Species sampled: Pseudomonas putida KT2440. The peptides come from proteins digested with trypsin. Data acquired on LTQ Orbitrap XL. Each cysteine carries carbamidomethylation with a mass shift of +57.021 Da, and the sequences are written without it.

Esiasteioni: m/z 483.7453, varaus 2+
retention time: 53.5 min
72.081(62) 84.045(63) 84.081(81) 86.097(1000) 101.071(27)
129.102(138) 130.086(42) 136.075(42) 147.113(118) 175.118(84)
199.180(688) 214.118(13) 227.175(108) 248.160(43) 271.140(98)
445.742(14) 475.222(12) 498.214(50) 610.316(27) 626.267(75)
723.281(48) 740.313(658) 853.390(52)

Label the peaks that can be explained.
175.118,y(1)
498.214,y(3)
626.267,y(4)
740.313,y(5)
853.390,y(6)
227.175,b(2)
723.281,y(5)-NH3
199.180,a(2)
475.222,precursor-NH3 2+
84.045,imm. Q-NH3
86.097,imm. L/I
101.071,imm. Q
136.075,imm. Y

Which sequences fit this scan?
{"LINQCYR": "99%"}

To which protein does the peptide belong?
DNA-directed RNA polymerase subunit beta' (rpoC, Q88QP1), residues 604 to 610.